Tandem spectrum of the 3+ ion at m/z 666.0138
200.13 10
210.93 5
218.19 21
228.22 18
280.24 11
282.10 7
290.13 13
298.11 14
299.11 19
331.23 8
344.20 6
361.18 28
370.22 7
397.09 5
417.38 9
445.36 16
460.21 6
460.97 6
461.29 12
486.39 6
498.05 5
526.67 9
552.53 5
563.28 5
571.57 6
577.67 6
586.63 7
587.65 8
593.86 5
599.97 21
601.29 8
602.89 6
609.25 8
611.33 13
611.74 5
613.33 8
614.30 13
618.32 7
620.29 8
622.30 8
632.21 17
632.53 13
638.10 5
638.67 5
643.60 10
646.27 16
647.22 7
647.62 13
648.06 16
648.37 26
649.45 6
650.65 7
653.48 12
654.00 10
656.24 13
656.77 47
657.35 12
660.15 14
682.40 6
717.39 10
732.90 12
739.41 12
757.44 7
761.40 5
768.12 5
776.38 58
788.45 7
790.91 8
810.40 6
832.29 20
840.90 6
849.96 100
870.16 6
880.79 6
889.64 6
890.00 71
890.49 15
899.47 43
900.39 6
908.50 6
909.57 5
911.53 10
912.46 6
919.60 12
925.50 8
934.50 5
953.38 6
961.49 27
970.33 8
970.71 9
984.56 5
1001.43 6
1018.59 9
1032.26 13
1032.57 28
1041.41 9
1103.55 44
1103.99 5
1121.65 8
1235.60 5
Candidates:
  TPVFSTKPQVTAYDKDAK (99%)
Modified residues: none
Precursor error: -5.9 ppm
Intensity explained: 36%
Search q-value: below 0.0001
Measured neutral mass: 1995.020 Da
Fragment ions: y2-H2O at 200.13; y2 at 218.19; b3-H2O at 280.24; b3 at 298.11; b4 at 445.36; y4 at 461.29; y11(2+) at 618.32; y17(3+) at 632.53; p-H2O(3+) at 660.15; y12(2+) at 682.40; y13(2+) at 732.90; y6 at 739.41; b7 at 761.40; y14(2+) at 776.38; y7 at 810.40; y15(2+) at 849.96; b16(2+) at 890.00; y16(2+) at 899.47; y8 at 911.53; y8 isotope at 912.46; b17(2+) at 925.50; y11 at 1235.60

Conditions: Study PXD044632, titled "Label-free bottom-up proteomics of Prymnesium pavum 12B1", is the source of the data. The sample was taken from Prymnesium parvum. Experimental condition: strain: 12B1; material: lyophilized cell pellet; extract: tryptic peptides (urea/SDS lysate). Enzyme: trypsin. Tandem mass spectra were obtained on Orbitrap Fusion by means of CID fragmentation. Expect fragment mass errors of up to 0.5 m/z.